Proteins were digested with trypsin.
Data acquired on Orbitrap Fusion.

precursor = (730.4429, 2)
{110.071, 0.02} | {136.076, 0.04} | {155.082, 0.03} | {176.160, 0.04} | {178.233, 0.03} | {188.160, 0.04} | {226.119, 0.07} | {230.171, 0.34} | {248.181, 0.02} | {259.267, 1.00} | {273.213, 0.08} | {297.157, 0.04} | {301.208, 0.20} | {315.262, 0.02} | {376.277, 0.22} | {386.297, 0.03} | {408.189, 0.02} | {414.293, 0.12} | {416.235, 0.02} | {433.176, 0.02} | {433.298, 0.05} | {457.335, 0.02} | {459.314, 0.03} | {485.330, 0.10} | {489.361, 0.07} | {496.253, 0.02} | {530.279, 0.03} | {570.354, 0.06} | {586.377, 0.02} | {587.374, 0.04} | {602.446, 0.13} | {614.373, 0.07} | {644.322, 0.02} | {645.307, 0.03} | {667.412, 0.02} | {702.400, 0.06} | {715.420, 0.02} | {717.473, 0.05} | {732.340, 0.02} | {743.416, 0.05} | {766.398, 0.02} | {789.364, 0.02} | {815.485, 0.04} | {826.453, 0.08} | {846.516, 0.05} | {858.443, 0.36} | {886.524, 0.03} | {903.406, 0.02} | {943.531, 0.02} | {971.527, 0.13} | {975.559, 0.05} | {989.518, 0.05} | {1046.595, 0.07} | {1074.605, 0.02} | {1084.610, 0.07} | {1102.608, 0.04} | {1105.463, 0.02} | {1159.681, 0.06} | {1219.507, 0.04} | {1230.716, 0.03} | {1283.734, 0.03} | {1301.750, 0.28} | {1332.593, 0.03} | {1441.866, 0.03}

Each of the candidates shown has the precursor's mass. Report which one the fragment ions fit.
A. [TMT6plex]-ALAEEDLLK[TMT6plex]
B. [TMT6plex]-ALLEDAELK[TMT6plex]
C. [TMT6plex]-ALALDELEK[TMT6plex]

Answer: A ([TMT6plex]-ALAEEDLLK[TMT6plex]). Count the b and y ions that match: 16 for A, 8 for B and 8 for C.

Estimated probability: 99%
Matched peaks:
cleaved tag	230.171
a1	273.213
b1	301.208
y1	376.277
a2	386.297
b2	414.293
a3	457.335
b3	485.330
y2	489.361
a4	586.377
y3	602.446
b4	614.373
a5	715.420
y4	717.473
b5	743.416
y5	846.516
b6	858.443
a7	943.531
b7	971.527
y6	975.559
y7	1046.595
b8	1084.610
y8	1159.681